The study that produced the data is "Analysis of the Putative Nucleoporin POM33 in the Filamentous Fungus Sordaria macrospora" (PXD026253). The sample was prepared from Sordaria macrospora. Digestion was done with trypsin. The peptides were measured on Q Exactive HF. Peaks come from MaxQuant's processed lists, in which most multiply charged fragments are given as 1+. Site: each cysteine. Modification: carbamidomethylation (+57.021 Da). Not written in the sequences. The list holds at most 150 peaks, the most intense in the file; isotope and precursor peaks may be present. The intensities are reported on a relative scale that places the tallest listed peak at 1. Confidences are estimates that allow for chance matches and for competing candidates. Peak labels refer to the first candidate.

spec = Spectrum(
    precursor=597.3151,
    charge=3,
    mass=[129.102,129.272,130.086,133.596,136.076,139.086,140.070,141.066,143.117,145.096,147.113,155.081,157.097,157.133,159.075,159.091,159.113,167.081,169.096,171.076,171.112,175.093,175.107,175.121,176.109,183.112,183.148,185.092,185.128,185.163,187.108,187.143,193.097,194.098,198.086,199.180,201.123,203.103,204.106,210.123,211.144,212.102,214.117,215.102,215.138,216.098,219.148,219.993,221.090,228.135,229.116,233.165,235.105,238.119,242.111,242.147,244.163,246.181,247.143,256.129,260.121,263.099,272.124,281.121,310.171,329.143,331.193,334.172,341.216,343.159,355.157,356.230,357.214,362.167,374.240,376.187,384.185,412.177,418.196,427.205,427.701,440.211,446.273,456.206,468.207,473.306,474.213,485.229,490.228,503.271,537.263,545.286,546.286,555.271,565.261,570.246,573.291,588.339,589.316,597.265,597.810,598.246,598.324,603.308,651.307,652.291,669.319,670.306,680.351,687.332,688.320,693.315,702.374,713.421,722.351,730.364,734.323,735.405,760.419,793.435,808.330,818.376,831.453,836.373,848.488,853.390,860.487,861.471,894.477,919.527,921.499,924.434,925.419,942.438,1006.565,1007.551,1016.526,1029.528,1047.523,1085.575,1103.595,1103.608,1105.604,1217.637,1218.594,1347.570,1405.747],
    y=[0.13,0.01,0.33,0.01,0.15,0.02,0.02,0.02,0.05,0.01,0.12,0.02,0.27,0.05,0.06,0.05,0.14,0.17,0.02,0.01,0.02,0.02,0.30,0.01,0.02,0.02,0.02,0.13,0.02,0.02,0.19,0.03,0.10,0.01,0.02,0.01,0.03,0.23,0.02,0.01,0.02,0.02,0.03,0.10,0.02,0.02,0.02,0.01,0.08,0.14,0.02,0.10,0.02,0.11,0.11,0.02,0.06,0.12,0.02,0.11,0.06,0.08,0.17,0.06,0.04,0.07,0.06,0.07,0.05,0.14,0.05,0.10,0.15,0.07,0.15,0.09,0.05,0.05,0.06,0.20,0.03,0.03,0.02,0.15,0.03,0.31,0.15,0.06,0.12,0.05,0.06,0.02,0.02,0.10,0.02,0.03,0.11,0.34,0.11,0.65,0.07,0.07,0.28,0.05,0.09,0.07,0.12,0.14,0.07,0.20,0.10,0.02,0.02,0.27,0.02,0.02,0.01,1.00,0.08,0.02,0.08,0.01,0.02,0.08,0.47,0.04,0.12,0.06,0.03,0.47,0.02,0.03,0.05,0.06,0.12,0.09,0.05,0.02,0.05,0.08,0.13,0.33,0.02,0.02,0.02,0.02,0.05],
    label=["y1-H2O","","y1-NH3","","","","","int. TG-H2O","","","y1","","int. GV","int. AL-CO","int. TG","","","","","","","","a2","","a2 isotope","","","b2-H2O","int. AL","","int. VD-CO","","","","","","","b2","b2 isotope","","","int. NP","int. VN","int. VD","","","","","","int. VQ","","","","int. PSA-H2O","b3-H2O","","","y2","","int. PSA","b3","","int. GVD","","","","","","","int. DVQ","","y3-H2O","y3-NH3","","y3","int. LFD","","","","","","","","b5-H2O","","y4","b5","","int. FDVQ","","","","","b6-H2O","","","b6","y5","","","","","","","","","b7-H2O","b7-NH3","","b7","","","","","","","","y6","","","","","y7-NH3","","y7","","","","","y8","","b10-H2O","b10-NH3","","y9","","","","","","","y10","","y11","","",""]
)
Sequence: TTGVDVNPSALFDVQVK
Probability: 99%
Competing matches: none
Formula: C79H128N20O27
Mass error: -1.3 ppm
Explained intensity: 58%
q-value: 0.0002
Species: Sordaria macrospora
Neutral mass: 1788.923 Da
Residues the ladder does not order: V4-D5